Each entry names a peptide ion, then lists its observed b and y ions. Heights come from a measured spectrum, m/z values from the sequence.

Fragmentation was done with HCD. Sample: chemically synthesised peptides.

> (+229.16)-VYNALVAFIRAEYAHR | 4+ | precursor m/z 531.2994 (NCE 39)
{175.119, 26} y1;
{312.178, 2} y2;
{329.239, 16} b1;
{383.215, 2} y3;
{388.209, 1} y9^3;
{492.302, 19} b2;
{508.275, 9} y8^2;
{546.278, 7} y4;
{581.809, 29} y9^2;
{606.345, 62} b3;
{617.328, 100} y10^2;
{666.862, 98} y11^2;
{675.321, 3} y5;
{677.382, 74} b4;
{723.404, 16} y12^2;
{746.358, 8} y6;
{758.923, 3} y13^2;
{790.466, 22} b5

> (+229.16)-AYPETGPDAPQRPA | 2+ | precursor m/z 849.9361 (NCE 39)
{187.108, 11} y2;
{301.207, 100} b1;
{343.209, 6} y3;
{464.271, 55} b2;
{471.267, 2} y4;
{568.320, 24} y5;
{639.357, 96} y6;
{690.366, 15} b4;
{756.886, 2} b12^2;
{791.414, 5} b5;
{848.435, 8} b6;
{851.437, 3} y8;
{908.458, 6} y9;
{1009.506, 8} y10;
{1060.515, 14} b8;
{1131.552, 4} b9;
{1138.549, 3} y11;
{1235.601, 19} y12;
{1398.665, 3} y13

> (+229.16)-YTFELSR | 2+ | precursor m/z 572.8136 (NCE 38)
{175.119, 100} y1;
{262.151, 12} y2;
{375.235, 53} y3;
{393.234, 34} b1;
{494.281, 34} b2;
{504.278, 6} y4;
{641.350, 38} b3;
{651.346, 12} y5;
{752.394, 28} y6;
{770.392, 97} b4;
{883.476, 22} b5;
{970.508, 16} b6

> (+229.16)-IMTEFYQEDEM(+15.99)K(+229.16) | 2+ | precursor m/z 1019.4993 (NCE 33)
{343.254, 100} b1;
{376.276, 42} y1;
{474.295, 56} b2;
{523.311, 14} y2;
{575.342, 36} b3;
{652.354, 26} y3;
{704.385, 72} b4;
{767.381, 10} y4;
{851.453, 54} b5;
{896.423, 10} y5;
{1014.517, 31} b6;
{1024.482, 8} y6;
{1142.575, 15} b7;
{1187.545, 7} y7;
{1271.618, 18} b8;
{1334.614, 4} y8;
{1386.645, 23} b9;
{1463.656, 3} y9;
{1515.688, 6} b10;
{1564.704, 3} y10;
{1695.744, 4} y11

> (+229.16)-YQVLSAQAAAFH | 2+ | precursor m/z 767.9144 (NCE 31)
{156.077, 100} y1;
{303.145, 48} y2;
{358.180, 2} y7^2;
{374.182, 17} y3;
{393.234, 8} b1;
{445.219, 8} y4;
{516.257, 6} y5;
{521.292, 11} b2;
{620.361, 17} b3;
{644.315, 1} y6;
{715.352, 1} y7;
{733.445, 28} b4;
{820.477, 19} b5;
{891.514, 15} b6;
{915.468, 2} y9;
{1019.572, 18} b7;
{1090.609, 19} b8;
{1161.646, 22} b9;
{1232.684, 27} b10;
{1379.752, 11} b11

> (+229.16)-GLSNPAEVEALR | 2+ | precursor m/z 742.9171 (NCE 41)
{175.119, 72} y1;
{287.192, 41} b1;
{288.203, 9} y2;
{359.240, 41} y3;
{400.276, 24} b2;
{487.308, 24} b3;
{488.283, 9} y4;
{587.351, 29} y5;
{601.351, 100} b4;
{698.403, 8} b5;
{716.394, 6} y6;
{769.441, 20} b6;
{787.431, 6} y7;
{884.484, 40} y8;
{898.483, 51} b7;
{997.552, 11} b8;
{998.527, 13} y9;
{1085.559, 23} y10;
{1126.594, 15} b9;
{1197.631, 6} b10;
{1198.643, 9} y11;
{1310.715, 9} b11

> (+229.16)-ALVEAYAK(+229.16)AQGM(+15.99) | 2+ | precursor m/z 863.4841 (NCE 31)
{166.053, 5} y1;
{223.075, 5} y2;
{301.207, 54} b1;
{351.133, 3} y3;
{414.291, 63} b2;
{422.170, 5} y4;
{513.360, 64} b3;
{642.402, 53} b4;
{652.903, 70} b8^2;
{688.421, 55} b9^2;
{713.440, 41} b5;
{752.450, 100} b10^2;
{779.428, 13} y5;
{780.961, 45} b11^2;
{850.465, 16} y6;
{876.503, 26} b6;
{947.540, 19} b7;
{1013.529, 11} y7;
{1084.566, 12} y8;
{1213.608, 10} y9;
{1304.798, 3} b8;
{1312.677, 4} y10;
{1425.761, 3} y11

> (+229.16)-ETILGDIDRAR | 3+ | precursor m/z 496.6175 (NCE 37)
{175.119, 22} y1;
{201.632, 44} y3^2;
{246.156, 12} y2;
{259.146, 4} y4^2;
{315.688, 100} y5^2;
{359.213, 19} b1;
{373.201, 4} y6^2;
{401.712, 5} y7^2;
{402.257, 13} y3;
{458.254, 9} y8^2;
{460.260, 73} b2;
{514.796, 5} y9^2;
{517.284, 4} y4;
{565.320, 20} y10^2;
{573.345, 76} b3;
{621.848, 10} b9^2;
{630.368, 7} y5;
{657.367, 6} b10^2;
{686.429, 14} b4;
{743.450, 13} b5;
{745.395, 3} y6;
{802.417, 12} y7;
{858.477, 55} b6;
{915.501, 9} y8;
{1086.588, 12} b8